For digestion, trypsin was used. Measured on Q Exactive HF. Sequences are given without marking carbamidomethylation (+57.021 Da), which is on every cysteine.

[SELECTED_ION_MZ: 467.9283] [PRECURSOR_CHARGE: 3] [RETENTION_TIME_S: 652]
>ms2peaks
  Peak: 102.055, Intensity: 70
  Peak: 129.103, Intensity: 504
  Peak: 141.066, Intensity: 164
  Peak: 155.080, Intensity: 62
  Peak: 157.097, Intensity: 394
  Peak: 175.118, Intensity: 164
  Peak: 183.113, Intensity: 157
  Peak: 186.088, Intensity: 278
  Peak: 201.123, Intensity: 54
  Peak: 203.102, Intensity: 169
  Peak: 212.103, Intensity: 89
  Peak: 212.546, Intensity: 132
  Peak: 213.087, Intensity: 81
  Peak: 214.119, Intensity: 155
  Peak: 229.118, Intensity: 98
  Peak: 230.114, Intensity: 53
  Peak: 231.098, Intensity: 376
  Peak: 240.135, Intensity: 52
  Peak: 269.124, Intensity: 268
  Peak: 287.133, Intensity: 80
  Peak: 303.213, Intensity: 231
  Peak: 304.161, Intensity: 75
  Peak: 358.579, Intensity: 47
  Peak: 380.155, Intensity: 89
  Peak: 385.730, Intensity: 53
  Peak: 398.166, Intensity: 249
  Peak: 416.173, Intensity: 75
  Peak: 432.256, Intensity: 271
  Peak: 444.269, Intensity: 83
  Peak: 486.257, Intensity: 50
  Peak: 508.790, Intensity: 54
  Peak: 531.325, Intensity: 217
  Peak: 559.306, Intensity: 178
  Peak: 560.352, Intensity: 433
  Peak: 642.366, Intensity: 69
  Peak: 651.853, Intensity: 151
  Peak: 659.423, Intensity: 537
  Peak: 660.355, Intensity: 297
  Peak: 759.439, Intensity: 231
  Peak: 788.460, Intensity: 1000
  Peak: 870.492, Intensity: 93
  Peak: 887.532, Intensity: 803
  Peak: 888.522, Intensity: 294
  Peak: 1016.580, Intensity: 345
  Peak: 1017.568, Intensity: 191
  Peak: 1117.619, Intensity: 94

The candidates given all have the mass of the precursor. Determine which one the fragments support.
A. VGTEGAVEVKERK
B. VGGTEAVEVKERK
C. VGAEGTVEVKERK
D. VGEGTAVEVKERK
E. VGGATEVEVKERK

E

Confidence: 99%
Peak labels:
102.055 → immonium E
129.103 → a2
157.097 → b2
186.088 → GGA internal
201.123 → EV-CO internal
203.102 → TE-CO internal
212.103 → GAT-H2O internal
213.087 → TE-H2O internal
214.119 → b3
229.118 → EV internal
230.114 → GAT internal
231.098 → TE internal
287.133 → GGAT internal
303.213 → y2
385.730 → y6-H2O 2+
432.256 → y3
444.269 → y7 2+
486.257 → EVKE internal
508.790 → y8 2+
560.352 → y4
651.853 → y12 2+
659.423 → y5
788.460 → y6
887.532 → y7
1016.580 → y8
1117.619 → y9